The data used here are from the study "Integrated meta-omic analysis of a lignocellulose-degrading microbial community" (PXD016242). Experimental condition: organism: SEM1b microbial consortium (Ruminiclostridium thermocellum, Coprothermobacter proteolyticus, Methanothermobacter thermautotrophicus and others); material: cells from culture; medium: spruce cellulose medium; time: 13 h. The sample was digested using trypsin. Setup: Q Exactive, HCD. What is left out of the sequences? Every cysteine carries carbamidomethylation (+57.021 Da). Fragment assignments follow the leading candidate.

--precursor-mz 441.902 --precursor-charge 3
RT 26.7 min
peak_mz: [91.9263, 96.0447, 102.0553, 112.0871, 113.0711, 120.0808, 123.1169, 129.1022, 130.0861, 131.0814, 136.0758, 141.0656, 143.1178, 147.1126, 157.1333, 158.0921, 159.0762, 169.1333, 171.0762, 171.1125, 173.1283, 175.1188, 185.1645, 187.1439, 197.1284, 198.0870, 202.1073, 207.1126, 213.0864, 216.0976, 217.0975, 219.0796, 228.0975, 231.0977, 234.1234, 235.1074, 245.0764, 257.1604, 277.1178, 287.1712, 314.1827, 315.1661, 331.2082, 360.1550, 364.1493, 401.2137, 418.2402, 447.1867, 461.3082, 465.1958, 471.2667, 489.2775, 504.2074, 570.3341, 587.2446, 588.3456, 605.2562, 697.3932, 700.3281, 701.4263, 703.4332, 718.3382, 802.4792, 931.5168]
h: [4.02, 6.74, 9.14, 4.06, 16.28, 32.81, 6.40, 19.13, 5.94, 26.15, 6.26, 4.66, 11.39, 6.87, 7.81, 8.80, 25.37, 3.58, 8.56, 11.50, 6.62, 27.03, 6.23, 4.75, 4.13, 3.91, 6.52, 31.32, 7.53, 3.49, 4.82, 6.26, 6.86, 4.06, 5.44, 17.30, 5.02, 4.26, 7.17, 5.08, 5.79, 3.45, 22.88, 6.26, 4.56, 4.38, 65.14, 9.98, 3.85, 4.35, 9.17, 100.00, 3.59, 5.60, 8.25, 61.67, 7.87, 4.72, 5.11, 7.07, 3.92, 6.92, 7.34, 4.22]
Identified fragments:
- 102.06: imm. E
- 112.09: imm. R-NH3
- 120.08: imm. F
- 131.08: a2
- 141.07: b2-H2O
- 143.12: int(VA-CO)
- 158.09: y1-NH3
- 159.08: b2
- 171.11: int(VA)
- 175.12: y1
- 198.09: int(ASG-H2O)
- 207.11: int(SF-CO)
- 213.09: int(ET-H2O)
- 216.10: int(ASG)
- 217.10: int(SF-H2O)
- 228.10: b3-H2O
- 231.10: int(ET)
- 235.11: int(SF)
- 257.16: y2-NH3
- 277.12: int(FE)
- 314.18: y3-NH3
- 315.17: int(VASG)
- 331.21: y3
- 364.15: int(SFE)
- 401.21: y4-NH3
- 418.24: y4
- 465.20: int(TSFE)
- 471.27: y5-H2O
- 489.28: y5
- 504.21: b5-H2O
- 570.33: y6-H2O
- 588.35: y6
- 605.26: b6-H2O
- 701.43: y7
- 718.34: b7-H2O
- 802.48: y8
- 931.52: y9
Top candidate: GTSFETIVASGVR (confidence 99%)
Share of listed intensity explained: 76%; Bond coverage: 9 of 12; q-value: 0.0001; Organism: Acetivibrio thermocellus; Observed mass: 1322.684 Da